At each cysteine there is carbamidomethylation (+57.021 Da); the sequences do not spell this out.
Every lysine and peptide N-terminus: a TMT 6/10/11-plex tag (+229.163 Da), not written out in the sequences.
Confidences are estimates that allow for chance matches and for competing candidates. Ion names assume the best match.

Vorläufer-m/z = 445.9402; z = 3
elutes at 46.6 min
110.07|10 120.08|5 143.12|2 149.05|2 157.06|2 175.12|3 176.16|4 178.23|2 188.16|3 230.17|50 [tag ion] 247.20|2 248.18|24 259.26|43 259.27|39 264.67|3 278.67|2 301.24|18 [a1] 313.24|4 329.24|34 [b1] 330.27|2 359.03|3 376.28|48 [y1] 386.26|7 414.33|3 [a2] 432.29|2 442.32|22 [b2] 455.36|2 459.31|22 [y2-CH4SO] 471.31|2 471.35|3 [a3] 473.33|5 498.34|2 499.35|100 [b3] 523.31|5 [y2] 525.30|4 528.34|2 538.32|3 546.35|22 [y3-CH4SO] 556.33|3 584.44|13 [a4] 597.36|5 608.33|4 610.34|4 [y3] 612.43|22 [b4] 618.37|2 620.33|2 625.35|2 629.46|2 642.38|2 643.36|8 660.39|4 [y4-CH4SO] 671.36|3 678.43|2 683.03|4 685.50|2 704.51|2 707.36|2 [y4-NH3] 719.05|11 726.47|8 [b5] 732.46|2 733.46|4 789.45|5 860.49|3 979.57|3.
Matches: {"VIGINSM[+15.9949]K": 0.99}
PTMs: oxidation on M7
Chemical formula: C53[13C]8H108N12[15N]2O16S
Calculated monoisotopic mass: 1334.7998 Da
Precursor mass error: -0.7 ppm
Intensity explained: 60%
Backbone bonds with an ion: 7 of 7
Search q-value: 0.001
Protein: Uncharacterized serine protease YyxA (yyxA, P39668)
Residues: 254-261
Organism: Bacillus subtilis

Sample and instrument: The sample was obtained from Bacillus subtilis PY79. Sample details: strain: PY79; material: mature spores; extract: high pH reversed-phase peptide fraction; fraction: 7. The peptides result from digestion with trypsin. The spectra were recorded on Orbitrap Fusion.